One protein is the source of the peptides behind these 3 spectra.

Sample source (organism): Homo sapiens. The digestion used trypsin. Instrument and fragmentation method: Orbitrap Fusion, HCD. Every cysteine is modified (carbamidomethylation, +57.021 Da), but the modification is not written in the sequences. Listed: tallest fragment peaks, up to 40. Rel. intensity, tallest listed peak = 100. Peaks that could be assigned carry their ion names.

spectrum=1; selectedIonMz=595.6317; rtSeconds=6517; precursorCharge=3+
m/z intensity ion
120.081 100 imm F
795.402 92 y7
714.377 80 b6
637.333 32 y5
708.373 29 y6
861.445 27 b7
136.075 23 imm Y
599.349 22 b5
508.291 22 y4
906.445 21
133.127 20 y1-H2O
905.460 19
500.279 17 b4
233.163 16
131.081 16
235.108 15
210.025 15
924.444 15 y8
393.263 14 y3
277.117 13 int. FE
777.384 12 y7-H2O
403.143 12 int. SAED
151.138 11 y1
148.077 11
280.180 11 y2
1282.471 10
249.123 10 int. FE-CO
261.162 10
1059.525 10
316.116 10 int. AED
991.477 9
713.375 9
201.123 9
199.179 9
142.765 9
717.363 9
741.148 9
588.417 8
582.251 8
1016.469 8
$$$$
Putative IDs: {"K[Label:2H(4)]FGYVDFESAEDLEK[Label:2H(4)]": "99%"}

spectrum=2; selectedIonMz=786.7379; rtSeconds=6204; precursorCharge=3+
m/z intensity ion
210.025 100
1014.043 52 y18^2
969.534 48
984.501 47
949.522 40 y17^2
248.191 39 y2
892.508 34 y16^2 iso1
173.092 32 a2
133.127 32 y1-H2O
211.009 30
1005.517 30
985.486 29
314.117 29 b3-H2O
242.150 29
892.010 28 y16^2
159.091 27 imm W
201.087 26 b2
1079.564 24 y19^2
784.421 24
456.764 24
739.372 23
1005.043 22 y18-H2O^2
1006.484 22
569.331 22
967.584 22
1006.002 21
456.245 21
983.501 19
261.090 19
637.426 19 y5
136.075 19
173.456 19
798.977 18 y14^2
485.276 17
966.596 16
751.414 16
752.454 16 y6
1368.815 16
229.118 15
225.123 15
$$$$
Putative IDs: {"EAMEDGEIDGNK[Label:2H(4)]VTLDWAK[Label:2H(4)]PK[Label:2H(4)]": "99%"}

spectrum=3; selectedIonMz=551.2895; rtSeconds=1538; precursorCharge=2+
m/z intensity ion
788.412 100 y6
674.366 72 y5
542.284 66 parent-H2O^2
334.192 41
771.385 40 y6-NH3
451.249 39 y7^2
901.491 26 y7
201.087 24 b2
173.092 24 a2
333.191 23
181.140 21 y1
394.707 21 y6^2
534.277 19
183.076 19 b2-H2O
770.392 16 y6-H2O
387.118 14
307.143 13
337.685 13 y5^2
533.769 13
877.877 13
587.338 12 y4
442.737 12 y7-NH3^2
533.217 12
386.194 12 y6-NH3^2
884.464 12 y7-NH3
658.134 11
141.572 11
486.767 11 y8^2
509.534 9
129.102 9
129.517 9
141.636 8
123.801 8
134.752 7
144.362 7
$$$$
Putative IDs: {"EALNSCNK[Label:2H(4)]R[Label:13C(6)]": "99%"}

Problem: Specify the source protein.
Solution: Nucleolin (NCL, P19338).

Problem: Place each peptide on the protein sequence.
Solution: KFGYVDFESAEDLEK (348-362), EALNSCNKR (538-546), EAMEDGEIDGNKVTLDWAKPK (628-648).

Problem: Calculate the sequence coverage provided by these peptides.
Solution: Residue count: 45 covered of 710 total (6%).